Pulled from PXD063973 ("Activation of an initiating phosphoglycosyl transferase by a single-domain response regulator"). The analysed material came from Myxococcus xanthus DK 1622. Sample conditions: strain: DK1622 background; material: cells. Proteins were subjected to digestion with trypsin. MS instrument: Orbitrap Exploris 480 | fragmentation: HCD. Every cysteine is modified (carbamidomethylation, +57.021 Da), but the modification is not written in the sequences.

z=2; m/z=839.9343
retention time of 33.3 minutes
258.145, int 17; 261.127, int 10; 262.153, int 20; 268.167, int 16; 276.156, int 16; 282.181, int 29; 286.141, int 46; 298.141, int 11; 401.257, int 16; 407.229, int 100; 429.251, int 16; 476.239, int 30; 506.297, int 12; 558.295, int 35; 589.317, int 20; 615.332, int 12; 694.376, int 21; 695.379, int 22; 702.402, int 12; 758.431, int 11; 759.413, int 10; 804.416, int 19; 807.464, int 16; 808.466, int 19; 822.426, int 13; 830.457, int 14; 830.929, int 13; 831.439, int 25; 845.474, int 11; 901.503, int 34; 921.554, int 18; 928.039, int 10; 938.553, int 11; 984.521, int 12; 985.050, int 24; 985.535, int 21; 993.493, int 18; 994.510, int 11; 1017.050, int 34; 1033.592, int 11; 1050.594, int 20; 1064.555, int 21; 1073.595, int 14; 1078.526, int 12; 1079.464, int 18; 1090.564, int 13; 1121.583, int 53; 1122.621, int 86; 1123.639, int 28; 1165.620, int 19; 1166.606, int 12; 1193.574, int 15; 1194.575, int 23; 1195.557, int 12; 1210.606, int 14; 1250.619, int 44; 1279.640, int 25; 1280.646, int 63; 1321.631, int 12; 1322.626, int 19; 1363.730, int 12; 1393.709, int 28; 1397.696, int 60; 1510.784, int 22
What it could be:
  APIFEGYAQLIAEEK | 99%
PTMs: none
Molecular formula: C78H119N17O24
Precursor error: -4.4 ppm
Cleavages seen: 12 of 14
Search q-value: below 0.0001
Protein's organism: Myxococcus xanthus
Order taken from the database: A12-E13, E14-K15
Peaks accounted for: 276.156 y2 | 476.239 y4 | 589.317 y5 | 702.402 y6 | 830.457 y7 | 901.503 y8 | 1064.555 y9 | 1121.583 y10 | 1250.619 y11 | 1397.696 y12 | 1510.784 y13 | 804.416 y14++ | 282.181 b3 | 429.251 b4 | 558.295 b5 | 1090.564 b10 | 258.145 y2-H2O | 407.229 y7-NH3++ | 401.257 a4 | 830.929 p-H2O++ | 831.439 p-NH3++